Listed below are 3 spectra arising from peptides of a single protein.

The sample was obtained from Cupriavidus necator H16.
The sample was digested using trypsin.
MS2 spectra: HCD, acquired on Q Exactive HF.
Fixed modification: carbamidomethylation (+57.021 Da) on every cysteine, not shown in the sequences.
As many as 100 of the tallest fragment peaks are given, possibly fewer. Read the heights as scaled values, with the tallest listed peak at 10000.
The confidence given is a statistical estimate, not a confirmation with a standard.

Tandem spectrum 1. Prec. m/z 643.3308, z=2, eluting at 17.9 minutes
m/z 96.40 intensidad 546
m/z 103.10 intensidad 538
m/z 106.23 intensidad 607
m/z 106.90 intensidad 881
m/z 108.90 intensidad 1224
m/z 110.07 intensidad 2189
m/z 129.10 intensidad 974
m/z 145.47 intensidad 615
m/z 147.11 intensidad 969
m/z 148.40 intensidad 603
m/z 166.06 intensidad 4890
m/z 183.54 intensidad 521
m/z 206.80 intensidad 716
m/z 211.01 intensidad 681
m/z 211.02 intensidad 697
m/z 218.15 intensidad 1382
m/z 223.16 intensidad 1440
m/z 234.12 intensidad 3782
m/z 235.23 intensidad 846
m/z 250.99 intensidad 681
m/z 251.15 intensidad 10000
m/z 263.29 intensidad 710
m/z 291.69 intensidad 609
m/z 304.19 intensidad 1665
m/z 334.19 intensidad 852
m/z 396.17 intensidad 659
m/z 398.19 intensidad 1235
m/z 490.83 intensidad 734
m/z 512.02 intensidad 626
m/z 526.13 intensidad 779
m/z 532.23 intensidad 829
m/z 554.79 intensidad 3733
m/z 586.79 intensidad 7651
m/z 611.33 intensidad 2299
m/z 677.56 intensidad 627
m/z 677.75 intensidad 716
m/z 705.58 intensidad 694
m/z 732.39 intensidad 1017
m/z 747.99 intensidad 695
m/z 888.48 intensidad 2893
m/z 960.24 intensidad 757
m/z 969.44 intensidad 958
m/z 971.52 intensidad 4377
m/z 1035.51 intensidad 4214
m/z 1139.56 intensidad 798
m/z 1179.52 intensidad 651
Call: IHM(+15.99)GVTAENVAK
How sure: firm, 99%
Peak identities: 110.07 is imm(H), 129.10 is y1-H2O+, 147.11 is y1+, 218.15 is y2+, 223.16 is a2+, 251.15 is b2+, 334.19 is b3-CH4SO+, 398.19 is b3+, 554.79 is y11-CH4SO++, 586.79 is y11++, 611.33 is p-CH4SO++, 732.39 is y7+, 888.48 is y9+, 969.44 is b9+, 971.52 is y10-CH4SO+, 1035.51 is y10+, 1139.56 is b11+

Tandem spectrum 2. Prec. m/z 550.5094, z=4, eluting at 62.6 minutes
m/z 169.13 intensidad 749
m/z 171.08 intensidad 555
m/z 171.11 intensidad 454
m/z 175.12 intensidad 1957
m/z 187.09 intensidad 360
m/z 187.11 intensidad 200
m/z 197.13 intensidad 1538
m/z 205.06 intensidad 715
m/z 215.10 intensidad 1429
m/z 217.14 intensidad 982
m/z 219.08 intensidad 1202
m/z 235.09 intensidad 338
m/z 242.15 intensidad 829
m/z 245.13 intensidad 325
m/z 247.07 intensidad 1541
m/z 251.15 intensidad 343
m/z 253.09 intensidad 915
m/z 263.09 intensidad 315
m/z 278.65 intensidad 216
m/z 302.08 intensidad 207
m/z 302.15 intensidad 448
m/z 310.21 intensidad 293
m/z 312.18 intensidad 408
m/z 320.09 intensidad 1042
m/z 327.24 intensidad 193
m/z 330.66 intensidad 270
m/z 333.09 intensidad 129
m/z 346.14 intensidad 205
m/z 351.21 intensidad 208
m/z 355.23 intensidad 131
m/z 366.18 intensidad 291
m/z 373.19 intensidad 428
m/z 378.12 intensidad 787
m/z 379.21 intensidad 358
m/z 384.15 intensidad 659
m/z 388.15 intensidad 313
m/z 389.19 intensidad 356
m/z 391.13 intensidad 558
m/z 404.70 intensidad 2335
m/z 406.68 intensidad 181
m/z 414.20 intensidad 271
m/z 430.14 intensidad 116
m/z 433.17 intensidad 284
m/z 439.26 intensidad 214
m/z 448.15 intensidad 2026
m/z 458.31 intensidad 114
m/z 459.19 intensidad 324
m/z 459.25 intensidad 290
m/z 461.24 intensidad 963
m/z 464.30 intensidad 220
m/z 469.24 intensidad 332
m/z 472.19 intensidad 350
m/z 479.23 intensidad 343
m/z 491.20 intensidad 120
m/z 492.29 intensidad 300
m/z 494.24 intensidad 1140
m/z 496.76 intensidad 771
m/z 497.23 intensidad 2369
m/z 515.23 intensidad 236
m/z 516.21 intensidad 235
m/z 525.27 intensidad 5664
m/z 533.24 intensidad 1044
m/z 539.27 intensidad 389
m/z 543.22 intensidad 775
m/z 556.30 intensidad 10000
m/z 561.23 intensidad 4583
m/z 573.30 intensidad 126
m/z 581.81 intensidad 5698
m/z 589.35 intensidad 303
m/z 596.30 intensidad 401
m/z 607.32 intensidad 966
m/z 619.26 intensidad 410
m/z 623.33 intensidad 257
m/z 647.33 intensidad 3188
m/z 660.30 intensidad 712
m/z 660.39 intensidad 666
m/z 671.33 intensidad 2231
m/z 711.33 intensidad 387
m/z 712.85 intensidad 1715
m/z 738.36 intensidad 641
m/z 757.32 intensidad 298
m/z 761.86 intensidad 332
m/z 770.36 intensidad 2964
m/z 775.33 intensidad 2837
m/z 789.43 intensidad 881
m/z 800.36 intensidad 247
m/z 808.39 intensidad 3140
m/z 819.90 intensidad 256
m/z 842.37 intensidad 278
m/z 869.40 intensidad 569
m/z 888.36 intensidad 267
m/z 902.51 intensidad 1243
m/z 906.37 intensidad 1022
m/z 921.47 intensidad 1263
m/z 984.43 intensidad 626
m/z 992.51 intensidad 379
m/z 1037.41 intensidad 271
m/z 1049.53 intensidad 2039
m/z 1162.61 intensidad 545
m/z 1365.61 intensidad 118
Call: M(+15.99)GDAGLVDMMLGALHDPFHR
How sure: firm, 99%
Peak identities: 171.11 is internal GL, 175.12 is y1+, 187.11 is internal VD-CO, 205.06 is b2+, 215.10 is internal VD, 217.14 is internal ML-CO, 219.08 is internal DM-CO, 235.09 is internal MM-CO, 242.15 is internal AGL, 245.13 is internal ML, 247.07 is internal DM, 251.15 is internal LH, 253.09 is internal HD, 263.09 is internal MM, 278.65 is y4++, 302.08 is b3-H2O+, 302.15 is internal MLG, 312.18 is y2+, 320.09 is b3+, 346.14 is internal VDM, 355.23 is internal LGAL, 366.18 is internal LHD, 373.19 is internal MLGA, 378.12 is internal DMM, 379.21 is internal GALH, 384.15 is b5-CH4SO+, 391.13 is b4+, 404.70 is y6++, 430.14 is b5-H2O+, 448.15 is b5+, 459.25 is y3+, 461.24 is y7++, 491.20 is internal DMML, 496.76 is y8++, 497.23 is b6-CH4SO+, 525.27 is y9++, 533.24 is a6+, 539.27 is y4-NH3+, 543.22 is b6-H2O+, 556.30 is y4+, 561.23 is b6+, 573.30 is y10-NH3++, 581.81 is y10++, 596.30 is b7-CH4SO+, 647.33 is y11++, 660.30 is b7+, 671.33 is y5+, 711.33 is b8-CH4SO+, 712.85 is y12++, 757.32 is b8-H2O+, 761.86 is y13-NH3++, 770.36 is y13++, 775.33 is b8+, 808.39 is y6+, 819.90 is y14++, 842.37 is b9-CH4SO+, 888.36 is b9-H2O+, 906.37 is b9+, 921.47 is y7+, 992.51 is y8+, 1037.41 is b10+, 1049.53 is y9+, 1162.61 is y10+

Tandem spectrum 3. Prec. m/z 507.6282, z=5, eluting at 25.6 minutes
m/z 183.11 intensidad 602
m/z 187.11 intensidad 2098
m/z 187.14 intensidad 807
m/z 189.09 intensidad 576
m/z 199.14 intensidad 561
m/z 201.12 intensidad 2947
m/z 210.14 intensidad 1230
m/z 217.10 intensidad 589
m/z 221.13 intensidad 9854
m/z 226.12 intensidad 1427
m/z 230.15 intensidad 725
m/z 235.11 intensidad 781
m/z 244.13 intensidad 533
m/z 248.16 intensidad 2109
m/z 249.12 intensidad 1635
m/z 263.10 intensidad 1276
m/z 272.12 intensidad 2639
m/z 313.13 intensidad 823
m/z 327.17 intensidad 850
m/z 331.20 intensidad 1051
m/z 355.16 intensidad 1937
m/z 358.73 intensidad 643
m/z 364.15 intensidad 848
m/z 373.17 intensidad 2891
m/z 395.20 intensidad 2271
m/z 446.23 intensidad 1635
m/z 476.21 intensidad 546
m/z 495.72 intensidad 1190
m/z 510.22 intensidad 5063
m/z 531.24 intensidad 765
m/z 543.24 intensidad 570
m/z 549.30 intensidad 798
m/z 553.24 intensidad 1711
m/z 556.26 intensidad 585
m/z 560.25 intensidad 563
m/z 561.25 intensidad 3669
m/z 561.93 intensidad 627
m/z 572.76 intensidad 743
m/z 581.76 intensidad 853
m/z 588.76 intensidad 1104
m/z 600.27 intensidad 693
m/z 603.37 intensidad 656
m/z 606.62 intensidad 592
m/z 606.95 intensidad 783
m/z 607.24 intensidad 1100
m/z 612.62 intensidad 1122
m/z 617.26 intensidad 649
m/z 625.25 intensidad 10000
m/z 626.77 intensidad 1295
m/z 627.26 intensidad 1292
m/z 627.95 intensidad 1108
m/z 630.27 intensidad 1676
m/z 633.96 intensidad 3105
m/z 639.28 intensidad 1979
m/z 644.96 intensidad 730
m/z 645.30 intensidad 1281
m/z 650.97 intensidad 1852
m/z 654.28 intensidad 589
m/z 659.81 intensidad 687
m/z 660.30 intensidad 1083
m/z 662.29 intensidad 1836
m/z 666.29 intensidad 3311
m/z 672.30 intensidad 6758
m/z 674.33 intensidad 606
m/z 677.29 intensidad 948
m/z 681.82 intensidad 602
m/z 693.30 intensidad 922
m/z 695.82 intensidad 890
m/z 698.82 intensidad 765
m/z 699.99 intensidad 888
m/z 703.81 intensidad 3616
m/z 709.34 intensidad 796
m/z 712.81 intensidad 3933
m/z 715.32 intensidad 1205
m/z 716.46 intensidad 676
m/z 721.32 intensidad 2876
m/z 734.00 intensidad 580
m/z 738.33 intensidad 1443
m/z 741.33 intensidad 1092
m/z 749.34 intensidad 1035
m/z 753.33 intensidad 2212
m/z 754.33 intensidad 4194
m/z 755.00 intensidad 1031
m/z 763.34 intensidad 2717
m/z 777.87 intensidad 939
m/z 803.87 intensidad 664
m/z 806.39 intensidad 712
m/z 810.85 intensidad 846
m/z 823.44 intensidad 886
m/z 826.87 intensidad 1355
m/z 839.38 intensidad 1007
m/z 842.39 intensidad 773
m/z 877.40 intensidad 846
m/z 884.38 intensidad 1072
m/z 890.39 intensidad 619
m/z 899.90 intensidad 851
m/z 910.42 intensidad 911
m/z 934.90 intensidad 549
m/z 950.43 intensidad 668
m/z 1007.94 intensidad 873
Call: GDVTFDTDEHVRHDATIDDM(+15.99)TK
How sure: firm, 99%
Peak identities: 230.15 is y2-H2O+, 244.13 is a3+, 248.16 is y2+, 272.12 is b3+, 313.13 is y5++, 331.20 is y3-CH4SO+, 355.16 is b4-H2O+, 364.15 is internal TFD, 373.17 is b4+, 395.20 is y3+, 446.23 is y4-CH4SO+, 510.22 is y4+, 561.25 is y5-CH4SO+, 561.93 is y14+++, 600.27 is y15+++, 607.24 is y5-H2O+, 625.25 is y5+, 633.96 is y16+++, 659.81 is y11++, 672.30 is y17+++, 674.33 is y6-CH4SO+, 709.34 is y12++, 721.32 is y18+++, 738.33 is y6+, 755.00 is y19+++, 777.87 is y13++, 839.38 is y7+, 842.39 is y14++, 890.39 is b16-NH3++, 899.90 is y15++, 910.42 is y8+, 950.43 is y16++, 1007.94 is y17++

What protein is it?
Beta-ketothiolase BktB (bktB, Q0KBP1).

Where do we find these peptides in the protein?
MGDAGLVDMMLGALHDPFHR (136-155), IHMGVTAENVAK (156-167), GDVTFDTDEHVRHDATIDDMTK (210-231).

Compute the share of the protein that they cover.
The covered part amounts to 54 of 394 residues (14%).